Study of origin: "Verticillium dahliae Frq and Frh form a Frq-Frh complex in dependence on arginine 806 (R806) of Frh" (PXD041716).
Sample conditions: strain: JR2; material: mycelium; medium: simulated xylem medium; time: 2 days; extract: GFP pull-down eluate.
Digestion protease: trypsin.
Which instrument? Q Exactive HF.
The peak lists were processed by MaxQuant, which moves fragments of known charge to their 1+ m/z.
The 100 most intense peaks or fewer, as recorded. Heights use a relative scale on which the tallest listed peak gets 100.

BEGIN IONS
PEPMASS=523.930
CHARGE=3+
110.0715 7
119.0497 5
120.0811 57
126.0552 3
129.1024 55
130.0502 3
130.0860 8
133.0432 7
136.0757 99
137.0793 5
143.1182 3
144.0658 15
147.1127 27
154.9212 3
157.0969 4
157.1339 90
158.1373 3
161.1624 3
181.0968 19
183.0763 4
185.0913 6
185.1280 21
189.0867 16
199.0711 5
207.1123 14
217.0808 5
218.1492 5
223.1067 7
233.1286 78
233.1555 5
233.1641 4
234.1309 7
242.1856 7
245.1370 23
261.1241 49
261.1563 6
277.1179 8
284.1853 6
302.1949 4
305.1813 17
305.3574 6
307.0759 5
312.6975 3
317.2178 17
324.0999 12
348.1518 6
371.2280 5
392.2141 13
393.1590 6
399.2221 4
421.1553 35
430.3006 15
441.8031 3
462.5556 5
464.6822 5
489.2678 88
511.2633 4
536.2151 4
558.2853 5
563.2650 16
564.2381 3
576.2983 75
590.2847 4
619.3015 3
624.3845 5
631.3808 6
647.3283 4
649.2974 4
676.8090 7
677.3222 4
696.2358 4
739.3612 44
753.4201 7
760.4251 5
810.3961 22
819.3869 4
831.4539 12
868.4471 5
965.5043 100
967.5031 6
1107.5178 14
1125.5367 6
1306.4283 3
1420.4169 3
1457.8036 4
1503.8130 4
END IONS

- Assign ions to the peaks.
  y1+ +K	147.1127
y3+ +GL	317.2178
y4+ +I	430.3006
y5++ +H	284.1853
y6+ +G	624.3845
y6++	312.6975
y7+ +E	753.4201
y8+ +D	868.4471
y9+ +P	965.5043
y10+ +C(cam)	1125.5367
y10++	563.2650
y12+++ +PY	462.5556
b2+ +AL	185.1280
y1-H2O+	129.1024
y1-NH3+	130.0860
y2-H2O+	242.1856
y10-H2O+	1107.5178
a2+	157.1339
internal PYC(cam)	421.1553
internal PDEGHI	649.2974
immonium H	110.0715
immonium C(cam)	133.0432
immonium Y	136.0757
immonium Y iso1	137.0793
a2+ iso1	158.1373

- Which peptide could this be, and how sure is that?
  ALPYC(cam)PDEGHIGLK
Match probability: 99%